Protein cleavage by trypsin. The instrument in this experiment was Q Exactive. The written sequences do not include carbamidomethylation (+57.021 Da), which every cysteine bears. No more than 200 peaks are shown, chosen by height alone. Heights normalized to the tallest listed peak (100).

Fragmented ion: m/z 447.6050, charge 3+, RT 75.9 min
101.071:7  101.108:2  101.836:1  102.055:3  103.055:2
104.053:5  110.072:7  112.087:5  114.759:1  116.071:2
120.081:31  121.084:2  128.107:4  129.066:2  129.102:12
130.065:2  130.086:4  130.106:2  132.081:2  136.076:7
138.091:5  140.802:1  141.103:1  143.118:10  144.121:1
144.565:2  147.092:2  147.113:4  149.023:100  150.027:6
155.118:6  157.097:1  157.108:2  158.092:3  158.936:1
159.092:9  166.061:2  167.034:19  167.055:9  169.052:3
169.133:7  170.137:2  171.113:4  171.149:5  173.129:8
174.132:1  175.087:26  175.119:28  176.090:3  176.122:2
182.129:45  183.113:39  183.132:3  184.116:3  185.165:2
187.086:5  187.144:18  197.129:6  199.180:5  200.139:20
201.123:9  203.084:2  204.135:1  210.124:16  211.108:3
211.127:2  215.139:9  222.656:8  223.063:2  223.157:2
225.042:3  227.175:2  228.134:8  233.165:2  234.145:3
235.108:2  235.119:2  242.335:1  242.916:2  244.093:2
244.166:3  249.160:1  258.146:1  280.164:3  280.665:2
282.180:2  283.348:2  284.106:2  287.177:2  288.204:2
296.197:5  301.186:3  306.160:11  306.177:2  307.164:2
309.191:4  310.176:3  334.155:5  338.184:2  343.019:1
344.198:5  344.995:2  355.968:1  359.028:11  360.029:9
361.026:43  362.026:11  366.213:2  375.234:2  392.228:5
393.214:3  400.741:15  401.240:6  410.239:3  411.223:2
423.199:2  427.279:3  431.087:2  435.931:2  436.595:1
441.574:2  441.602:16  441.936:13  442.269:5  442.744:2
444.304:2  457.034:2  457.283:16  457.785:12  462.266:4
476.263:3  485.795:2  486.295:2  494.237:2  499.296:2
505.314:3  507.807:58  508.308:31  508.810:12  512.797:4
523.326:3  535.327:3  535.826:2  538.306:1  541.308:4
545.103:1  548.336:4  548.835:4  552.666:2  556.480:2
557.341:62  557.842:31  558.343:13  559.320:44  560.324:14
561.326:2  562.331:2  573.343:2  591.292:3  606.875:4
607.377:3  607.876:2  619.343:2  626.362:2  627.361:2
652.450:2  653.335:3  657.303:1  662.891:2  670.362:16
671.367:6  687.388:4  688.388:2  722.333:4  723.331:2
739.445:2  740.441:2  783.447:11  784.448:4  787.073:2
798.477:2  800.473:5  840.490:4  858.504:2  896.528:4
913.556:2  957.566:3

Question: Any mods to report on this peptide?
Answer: The answer is no.

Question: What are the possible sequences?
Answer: QVVTLLNELRR (high)

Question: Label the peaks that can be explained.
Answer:
- a1, 101.071
- immonium E, 102.055
- immonium R-NH3, 112.087
- y1-H2O, 157.108
- y1-NH3, 158.092
- y1, 175.119
- y1 isotope, 176.122
- a2, 200.139
- b2-H2O, 210.124
- b2-NH3, 211.108
- b2-H2O isotope, 211.127
- y3++, 222.656
- y3++ isotope, 223.157
- b2, 228.134
- y4++, 287.177
- b3-H2O, 309.191
- b3-NH3, 310.176
- y5++, 344.198
- y6-NH3++, 392.228
- y6++, 400.741
- y6++ isotope, 401.240
- b4-H2O, 410.239
- b4-NH3, 411.223
- y3-NH3, 427.279
- precursor-H2O+++, 441.602
- precursor-H2O+++ isotope, 441.936
- int(TLLN), 442.269
- y3, 444.304
- y7++, 457.283
- y7++ isotope, 457.785
- y8-NH3++, 499.296
- y8++, 507.807
- y8++ isotope, 508.308
- y8++ 2nd isotope, 508.810
- b5-H2O, 523.326
- y9-H2O++, 548.336
- y9-H2O++ isotope, 548.835
- y9++, 557.341
- y9++ isotope, 557.842
- y9++ 2nd isotope, 558.343
- y4, 573.343
- y10++, 606.875
- y10++ isotope, 607.377
- y10++ 2nd isotope, 607.876
- y5-NH3, 670.362
- y5-NH3 isotope, 671.367
- y5, 687.388
- y5 isotope, 688.388
- y6-NH3, 783.447
- y6-NH3 isotope, 784.448
- y6, 800.473
- y7-NH3, 896.528
- y7, 913.556

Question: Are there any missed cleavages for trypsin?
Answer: Missed cleavages: 1; C-terminal to R10.

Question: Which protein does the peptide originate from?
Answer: Uncharacterized protein (A0A8P4KBP5), residues 389 to 399; the same sequence is also encoded elsewhere (other genes: 2).